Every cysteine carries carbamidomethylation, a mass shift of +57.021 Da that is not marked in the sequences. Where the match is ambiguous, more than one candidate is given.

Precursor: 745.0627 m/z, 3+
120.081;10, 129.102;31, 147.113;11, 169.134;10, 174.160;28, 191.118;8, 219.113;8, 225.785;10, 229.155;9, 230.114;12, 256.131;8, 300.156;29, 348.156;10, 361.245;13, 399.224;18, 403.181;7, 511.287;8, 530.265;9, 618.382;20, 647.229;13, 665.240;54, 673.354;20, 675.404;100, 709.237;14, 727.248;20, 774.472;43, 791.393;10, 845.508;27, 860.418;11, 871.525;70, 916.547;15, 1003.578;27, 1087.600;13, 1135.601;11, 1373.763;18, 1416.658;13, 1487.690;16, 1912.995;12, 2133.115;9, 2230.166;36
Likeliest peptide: ADIVMTQTPSSVSAAVGGTVTIK
Certainty: 99%
Mods: none
Elemental formula: C95H165N25O34S
Theoretical neutral mass: 2232.1671 Da
Precursor mass error: -0.4 ppm
Matched intensity: 47%
Precursor neutral mass: 2232.166 Da
Order not fixed by the main ion series: A1-I3, T6-T8, P9-V12, G18-V20, T21-I22
Fragment matches: y7 (675.404), y8 (774.472), y1-H2O (129.102), b3 (300.156), y9 (845.508), y11 (1003.578), y6 (618.382), y15 (1373.763), b4 (399.224), y10 (916.547), y3 (361.245), int(TQ) (230.114), b8 (860.418), y1 (147.113), b5 (530.265)

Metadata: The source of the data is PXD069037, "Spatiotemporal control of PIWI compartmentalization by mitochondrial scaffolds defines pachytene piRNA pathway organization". The sample was sourced from Mus musculus. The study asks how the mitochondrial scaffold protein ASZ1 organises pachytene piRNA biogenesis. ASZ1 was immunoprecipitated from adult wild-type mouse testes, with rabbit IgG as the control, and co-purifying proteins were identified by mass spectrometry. Sample details: material: testis; genotype: wild type; time: adult; extract: immunoprecipitate. Digested with trypsin. The data come from Q Exactive. Fragment m/z values are singly charged equivalents where a charge could be assigned, and as recorded otherwise.